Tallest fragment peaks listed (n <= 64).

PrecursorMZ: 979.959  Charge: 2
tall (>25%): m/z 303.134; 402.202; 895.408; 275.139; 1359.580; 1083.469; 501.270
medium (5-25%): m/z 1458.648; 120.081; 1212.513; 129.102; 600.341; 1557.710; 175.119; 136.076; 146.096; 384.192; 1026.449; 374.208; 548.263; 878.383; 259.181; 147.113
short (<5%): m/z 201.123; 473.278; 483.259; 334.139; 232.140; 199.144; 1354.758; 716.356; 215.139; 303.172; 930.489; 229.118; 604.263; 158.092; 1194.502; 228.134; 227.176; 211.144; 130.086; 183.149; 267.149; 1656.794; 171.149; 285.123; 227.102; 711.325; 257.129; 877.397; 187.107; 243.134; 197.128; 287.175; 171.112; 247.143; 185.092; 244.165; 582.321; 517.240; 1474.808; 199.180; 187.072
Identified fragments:
303.134 → b2
402.202 → b3
895.408 → y9
275.139 → a2
1359.580 → y13
1083.469 → y11
501.270 → b4
1458.648 → y14
120.081 → Imm-F
1212.513 → y12
600.341 → b5
1557.710 → y15
175.119 → y1
136.076 → Imm-Y
384.192 → b3-H2O
1026.449 → y10
374.208 → a3
548.263 → y6
878.383 → y9-NH3
473.278 → a4
483.259 → b4-H2O
334.139 → internal FEG
232.140 → y2
199.144 → internal VV
158.092 → y1-NH3
1194.502 → y12-H2O
1656.794 → y16
171.149 → internal VV-CO
285.123 → b2-H2O
711.325 → y7
877.397 → y9-H2O
247.143 → internal FV
185.092 → internal PS
187.072 → internal EG
Proposed sequence: (+26)-EFVVVFEGMPSYGGMAGR - probable
Cleavages seen: 12 of 17
Neutral mass: 1957.903 Da

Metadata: The sample originates from Treponema denticola ATCC 35405. Conditions of this sample: strain: ATCC 35405. The proteins were cleaved with trypsin. The measurements were made on Q Exactive.